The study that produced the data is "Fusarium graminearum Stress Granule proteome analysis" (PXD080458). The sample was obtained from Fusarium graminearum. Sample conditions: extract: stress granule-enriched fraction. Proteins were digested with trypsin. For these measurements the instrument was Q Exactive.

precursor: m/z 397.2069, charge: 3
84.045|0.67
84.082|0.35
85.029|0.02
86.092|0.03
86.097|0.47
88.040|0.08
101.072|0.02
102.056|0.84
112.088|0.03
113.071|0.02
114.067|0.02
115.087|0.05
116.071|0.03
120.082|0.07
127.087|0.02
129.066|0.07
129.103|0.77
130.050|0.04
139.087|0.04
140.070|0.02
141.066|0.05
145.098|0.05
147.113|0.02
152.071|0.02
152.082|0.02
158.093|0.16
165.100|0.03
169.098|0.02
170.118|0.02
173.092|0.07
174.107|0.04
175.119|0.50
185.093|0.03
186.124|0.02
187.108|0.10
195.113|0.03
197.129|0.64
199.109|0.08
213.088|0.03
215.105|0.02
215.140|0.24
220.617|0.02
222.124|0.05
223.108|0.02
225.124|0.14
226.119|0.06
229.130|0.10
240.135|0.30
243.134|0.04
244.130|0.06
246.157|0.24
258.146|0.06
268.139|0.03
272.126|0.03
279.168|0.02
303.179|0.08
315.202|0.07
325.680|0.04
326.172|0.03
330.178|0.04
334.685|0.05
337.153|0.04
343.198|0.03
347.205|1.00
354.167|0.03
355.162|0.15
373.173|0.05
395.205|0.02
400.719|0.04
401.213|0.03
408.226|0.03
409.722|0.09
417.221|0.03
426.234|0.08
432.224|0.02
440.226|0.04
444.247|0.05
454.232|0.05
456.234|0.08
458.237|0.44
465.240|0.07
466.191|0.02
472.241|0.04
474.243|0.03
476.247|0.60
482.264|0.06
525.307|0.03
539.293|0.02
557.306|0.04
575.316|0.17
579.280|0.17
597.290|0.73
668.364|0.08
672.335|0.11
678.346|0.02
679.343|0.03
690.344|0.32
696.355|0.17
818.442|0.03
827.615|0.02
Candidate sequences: {"ELEKDVETAR": "secure, 99%"}
Backbone bonds with an ion: 8 of 9; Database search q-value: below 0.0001; Organism: Gibberella zeae; Order not shown by the fragments: E1-L2
What each peak is:
175.12 y1 +R
246.16 y2 +A
347.21 y3 +T
174.11 y3++
476.25 y4 +E
575.32 y5 +V
690.34 y6 +D
818.44 y7 +K
409.72 y7++
474.24 y8++ +E
243.13 b2 +EL
158.09 y1-NH3
229.13 y2-NH3
330.18 y3-NH3
165.10 y3-H2O++
458.24 y4-H2O
557.31 y5-H2O
672.34 y6-H2O
400.72 y7-H2O++
401.21 y7-NH3++
465.24 y8-H2O++
225.12 b2-H2O
354.17 b3-H2O
482.26 b4-H2O
597.29 b5-H2O
696.36 b6-H2O
102.06 a1
215.14 a2
145.10 internal TA-CO
173.09 internal TA
187.11 internal DV-CO
215.11 internal DV
240.14 internal EK-H2O
244.13 internal KD
258.15 internal EK
343.20 internal KDV
355.16 internal EKD-H2O
373.17 internal EKD
472.24 internal EKDV
84.05 immonium E-H2O
84.08 immonium K-NH3
86.10 immonium L/I
88.04 immonium D
112.09 immonium R-NH3